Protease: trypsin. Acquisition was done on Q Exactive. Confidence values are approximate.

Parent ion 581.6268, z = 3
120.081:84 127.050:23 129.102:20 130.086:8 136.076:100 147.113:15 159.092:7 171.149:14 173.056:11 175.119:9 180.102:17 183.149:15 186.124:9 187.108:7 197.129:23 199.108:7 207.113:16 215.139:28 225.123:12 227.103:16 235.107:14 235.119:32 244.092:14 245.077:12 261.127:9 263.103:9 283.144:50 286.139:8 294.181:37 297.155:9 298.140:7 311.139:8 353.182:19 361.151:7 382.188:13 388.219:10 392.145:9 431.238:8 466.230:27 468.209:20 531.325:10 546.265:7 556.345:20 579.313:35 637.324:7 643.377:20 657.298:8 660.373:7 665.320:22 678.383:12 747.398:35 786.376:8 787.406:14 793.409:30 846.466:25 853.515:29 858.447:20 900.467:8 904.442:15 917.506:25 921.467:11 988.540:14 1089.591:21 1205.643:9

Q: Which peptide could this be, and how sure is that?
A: YFEDVTAAVSELRDK
Confidence: very strong, 99%
Other contenders: none found

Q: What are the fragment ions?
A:
136.076 → imm Y
120.081 → imm F
283.144 → a2
747.398 → y6
846.466 → y7
917.506 → y8
1089.591 → y10
129.102 → y1-H2O
147.113 → y1
988.540 → y9
531.325 → y4
392.145 → internal FED
130.086 → y1-NH3
311.139 → b2
660.373 → y5

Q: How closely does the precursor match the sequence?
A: Calculation gives m/z 581.6247, hence an error of +3.6 ppm.

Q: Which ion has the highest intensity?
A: m/z 136.076 is labelled imm Y, which refers to the immonium ion of tyrosine.

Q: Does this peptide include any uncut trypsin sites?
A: Count: 1. Location: after R13.